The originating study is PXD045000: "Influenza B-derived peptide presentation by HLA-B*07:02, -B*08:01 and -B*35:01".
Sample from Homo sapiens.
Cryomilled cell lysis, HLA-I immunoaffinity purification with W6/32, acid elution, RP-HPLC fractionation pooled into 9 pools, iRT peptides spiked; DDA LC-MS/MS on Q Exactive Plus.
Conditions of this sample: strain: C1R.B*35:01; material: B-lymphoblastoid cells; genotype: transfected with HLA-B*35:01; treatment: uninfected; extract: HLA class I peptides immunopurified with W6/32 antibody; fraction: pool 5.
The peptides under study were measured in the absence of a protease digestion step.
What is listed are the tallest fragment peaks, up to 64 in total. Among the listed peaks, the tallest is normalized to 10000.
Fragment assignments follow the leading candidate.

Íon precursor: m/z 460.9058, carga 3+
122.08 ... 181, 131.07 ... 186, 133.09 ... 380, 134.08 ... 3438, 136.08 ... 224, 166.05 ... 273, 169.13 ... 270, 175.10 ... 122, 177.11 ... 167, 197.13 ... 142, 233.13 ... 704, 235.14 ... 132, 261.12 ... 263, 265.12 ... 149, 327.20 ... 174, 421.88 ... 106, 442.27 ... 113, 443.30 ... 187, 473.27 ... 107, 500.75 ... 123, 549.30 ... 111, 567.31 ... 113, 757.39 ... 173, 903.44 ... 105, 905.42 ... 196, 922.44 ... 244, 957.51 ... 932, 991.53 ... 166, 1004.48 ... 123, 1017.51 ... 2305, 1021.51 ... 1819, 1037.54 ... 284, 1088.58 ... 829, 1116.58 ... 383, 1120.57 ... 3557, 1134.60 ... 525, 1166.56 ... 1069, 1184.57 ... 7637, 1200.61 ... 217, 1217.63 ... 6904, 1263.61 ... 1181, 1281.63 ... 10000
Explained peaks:
* 166.05 = y1 +M[+15.9949]
* 265.12 = y2 +V
* 922.44 = y7
* 1021.51 = y8 +V
* 1184.57 = y9 +Y
* 1281.63 = y10 +P
* 197.13 = b2 +VP
* 1116.58 = b9
* 757.39 = y6-64
* 905.42 = y7-17
* 957.51 = y8-64
* 1004.48 = y8-17
* 1120.57 = y9-64
* 1166.56 = y9-18
* 1217.63 = y10-64
* 1263.61 = y10-18
* 169.13 = a2
* 1088.58 = a9
* 233.13 = int PY-28
* 261.12 = int PY
* 136.08 = imm(Y)
Top candidate: VPYVTRERDVM[+15.9949] (confidence 99%)
Elemental formula: C59H97N17O19S
Monoisotopic mass: 1379.6867 Da